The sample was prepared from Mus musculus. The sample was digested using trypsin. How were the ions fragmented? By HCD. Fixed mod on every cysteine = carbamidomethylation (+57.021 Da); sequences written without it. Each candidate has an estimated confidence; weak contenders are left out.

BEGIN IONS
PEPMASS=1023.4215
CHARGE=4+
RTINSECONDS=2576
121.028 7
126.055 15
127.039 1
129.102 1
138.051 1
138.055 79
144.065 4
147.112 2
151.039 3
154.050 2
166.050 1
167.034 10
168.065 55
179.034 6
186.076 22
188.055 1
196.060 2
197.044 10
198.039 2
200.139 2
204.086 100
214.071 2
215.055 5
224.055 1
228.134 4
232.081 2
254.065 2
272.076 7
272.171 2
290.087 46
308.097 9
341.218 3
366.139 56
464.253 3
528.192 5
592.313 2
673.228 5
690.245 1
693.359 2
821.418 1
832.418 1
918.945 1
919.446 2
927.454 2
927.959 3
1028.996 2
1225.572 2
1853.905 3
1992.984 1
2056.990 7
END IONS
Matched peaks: {"y1": 147.11, "y4": 464.25, "y5": 592.31, "y6": 693.36, "y7": 821.42, "b2": 228.13, "b3": 341.22, "b7": 832.42, "b8": 919.45, "y1-18": 129.10, "a2": 200.14, "oxonium HexNAc fragment": 138.06, "oxonium HexNAc fragment": 144.07, "oxonium HexNAc-2H2O": 168.07, "oxonium HexNAc-H2O": 186.08, "oxonium HexNAc": 204.09, "oxonium NeuGc-H2O": 290.09, "oxonium NeuGc": 308.10, "oxonium HexHexNAc": 366.14, "oxonium Hex2HexNAc": 528.19, "Y0^2": 927.45, "Y1^2": 1029.00, "Y0": 1853.91, "Y1": 2056.99, "Y0^2 iso1": 927.96}
Suggested sequence: NLINDYVSN(HexNAc4Hex5NeuGc2)QTQGM(ox)IK (fairly confident, 90%)
Molecular formula: C162H264N28O91S | Precursor error: -1.0 ppm | Protein: Serine protease inhibitor A3K (Serpina3k, P07759) | Neutral mass: 4089.657 Da | Order not shown by the fragments: N1-L2, N4-V7, G13-I15